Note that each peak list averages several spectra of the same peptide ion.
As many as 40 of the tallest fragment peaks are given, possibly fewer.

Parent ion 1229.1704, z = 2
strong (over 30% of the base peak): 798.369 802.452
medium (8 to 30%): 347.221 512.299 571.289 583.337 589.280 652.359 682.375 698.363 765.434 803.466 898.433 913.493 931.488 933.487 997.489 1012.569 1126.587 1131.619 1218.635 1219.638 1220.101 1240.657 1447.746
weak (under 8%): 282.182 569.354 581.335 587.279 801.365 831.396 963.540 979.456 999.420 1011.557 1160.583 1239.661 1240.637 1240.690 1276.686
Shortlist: {"DVLALASLEVDLSSIEPGTTVTVK": "90%"}
Elemental formula: C108H185N25O39
Calculated monoisotopic mass: 2456.3262 Da
Intensity explained: 54%
From protein: Cytochrome b-c1 complex subunit Rieske, mitochondrial (P49727)
Location: 144-167
Taxon: Zea mays
Residues the ladder does not order: D1-L5, S7-V10, S14-I15, P17-V21, T22-K24
Annotation:
ion	m/z
y3+	347.22
y8+	802.45
y9+	931.49
y11+	1131.62
y12+	1218.64
b5+	512.30
b6+	583.34
b10+	1011.56
b11+	1126.59
b12+	1239.66
y9-H2O+	913.49
b7-H2O+	652.36
b8-H2O+	765.43
y8+ M+1	803.47
y12+ M+1	1219.64

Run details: The analysed material came from Zea mays. Fragmented by CID.